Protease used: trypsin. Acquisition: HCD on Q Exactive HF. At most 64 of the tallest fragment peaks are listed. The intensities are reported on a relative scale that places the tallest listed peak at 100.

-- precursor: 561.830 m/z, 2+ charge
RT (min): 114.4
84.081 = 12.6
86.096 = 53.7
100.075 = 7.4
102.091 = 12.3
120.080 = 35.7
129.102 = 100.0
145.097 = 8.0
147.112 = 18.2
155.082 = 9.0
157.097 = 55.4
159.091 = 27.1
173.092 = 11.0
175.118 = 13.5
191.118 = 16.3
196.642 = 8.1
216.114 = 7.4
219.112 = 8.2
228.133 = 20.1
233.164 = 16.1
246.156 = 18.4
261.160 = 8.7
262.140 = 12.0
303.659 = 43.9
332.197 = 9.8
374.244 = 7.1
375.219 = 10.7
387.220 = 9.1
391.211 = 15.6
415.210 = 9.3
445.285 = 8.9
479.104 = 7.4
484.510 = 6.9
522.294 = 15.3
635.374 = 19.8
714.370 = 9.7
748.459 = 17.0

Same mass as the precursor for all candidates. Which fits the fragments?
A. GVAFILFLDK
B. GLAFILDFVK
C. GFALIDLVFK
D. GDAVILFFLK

GVAFILFLDK, listed as A.

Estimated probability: 99%
Interpreted peaks: 147.11 [y1], 262.14 [y2], 375.22 [y3], 522.29 [y4], 635.37 [y5], 748.46 [y6], 157.10 [b2], 228.13 [b3], 129.10 [a2], 191.12 [internal AF-CO], 219.11 [internal AF], 233.16 [internal FI-CO], 261.16 [internal FI], 332.20 [internal AFI], 374.24 [internal FIL], 84.08 [imm(K-NH3)], 86.10 [imm(L/I)], 120.08 [imm(F)]